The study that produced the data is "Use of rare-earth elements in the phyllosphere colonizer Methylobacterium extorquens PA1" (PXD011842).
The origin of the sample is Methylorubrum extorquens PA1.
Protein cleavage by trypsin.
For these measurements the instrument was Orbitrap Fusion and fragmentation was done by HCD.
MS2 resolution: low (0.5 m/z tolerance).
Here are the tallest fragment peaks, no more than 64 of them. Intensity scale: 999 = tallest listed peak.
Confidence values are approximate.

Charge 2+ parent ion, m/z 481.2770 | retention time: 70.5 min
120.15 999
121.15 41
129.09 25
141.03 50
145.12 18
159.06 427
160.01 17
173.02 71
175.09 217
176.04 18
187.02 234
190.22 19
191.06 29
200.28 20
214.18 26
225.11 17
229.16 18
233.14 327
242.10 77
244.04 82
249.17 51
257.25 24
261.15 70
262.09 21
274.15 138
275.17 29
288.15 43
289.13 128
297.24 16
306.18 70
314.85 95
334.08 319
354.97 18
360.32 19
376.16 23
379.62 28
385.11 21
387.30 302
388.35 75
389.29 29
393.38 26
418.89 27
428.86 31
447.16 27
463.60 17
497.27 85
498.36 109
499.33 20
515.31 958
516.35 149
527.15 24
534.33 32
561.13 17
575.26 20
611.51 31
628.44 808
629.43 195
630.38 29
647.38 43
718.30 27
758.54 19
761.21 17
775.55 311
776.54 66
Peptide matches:
#1 DAFLQLVR: 0.99
Modified residues: none
Formula: C44H72N12O12
Monoisotopic mass: 960.5393 Da
Precursor error: +0.2 ppm
Explained intensity: 76%
Bond coverage: 6 of 7
Neutral mass: 960.539 Da
Residues the ladder does not order: D1-A2
Peak assignments: {"imm(F)": 120.15, "a2+": 159.06, "y1+": 175.09, "b2+": 187.02, "y2+": 274.15, "a3+": 306.18, "y5++": 314.85, "b3+": 334.08, "y3+": 387.30, "b4+": 447.16, "y4-H2O+": 497.27, "y4-NH3+": 498.36, "y4-NH3+ isotope": 499.33, "y4+": 515.31, "y4+ isotope": 516.35, "b5+": 575.26, "y5+": 628.44, "y5+ isotope": 629.43, "y6+": 775.55, "y6+ isotope": 776.54}